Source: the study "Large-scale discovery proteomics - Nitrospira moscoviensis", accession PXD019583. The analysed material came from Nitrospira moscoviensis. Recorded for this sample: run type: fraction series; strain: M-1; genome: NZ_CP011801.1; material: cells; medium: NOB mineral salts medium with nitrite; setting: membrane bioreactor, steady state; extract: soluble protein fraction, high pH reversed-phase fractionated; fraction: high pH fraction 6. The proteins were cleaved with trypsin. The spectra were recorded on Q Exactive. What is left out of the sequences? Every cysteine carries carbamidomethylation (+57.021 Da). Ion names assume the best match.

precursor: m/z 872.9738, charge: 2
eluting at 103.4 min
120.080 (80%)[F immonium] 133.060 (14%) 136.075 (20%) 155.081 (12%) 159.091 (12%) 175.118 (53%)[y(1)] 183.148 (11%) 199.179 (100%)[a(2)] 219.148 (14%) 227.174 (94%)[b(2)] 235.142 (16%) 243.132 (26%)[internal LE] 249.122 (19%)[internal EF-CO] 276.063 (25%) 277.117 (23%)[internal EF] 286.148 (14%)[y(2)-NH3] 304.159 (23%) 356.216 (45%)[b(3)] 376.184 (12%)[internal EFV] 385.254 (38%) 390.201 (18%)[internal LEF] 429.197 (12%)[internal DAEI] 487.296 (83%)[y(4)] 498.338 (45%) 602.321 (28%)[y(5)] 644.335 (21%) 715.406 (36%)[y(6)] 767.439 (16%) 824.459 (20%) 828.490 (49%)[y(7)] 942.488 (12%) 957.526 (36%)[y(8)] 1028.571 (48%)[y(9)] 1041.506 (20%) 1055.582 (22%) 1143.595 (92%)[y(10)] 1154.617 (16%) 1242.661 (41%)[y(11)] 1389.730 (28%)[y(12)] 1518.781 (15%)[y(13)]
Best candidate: LLEFVDAEIIDALQR
Confidence in the match: 99%
Next best: none found
Modifications: none | Elemental formula: C79H129N19O25 | Calculated monoisotopic mass: 1743.9407 Da | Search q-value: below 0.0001 | Protein: Soluble pyridine nucleotide transhydrogenase (sthA, A0A0K2G993) | Taxon: Nitrospira moscoviensis | Order not fixed by the main ion series: A12-Q14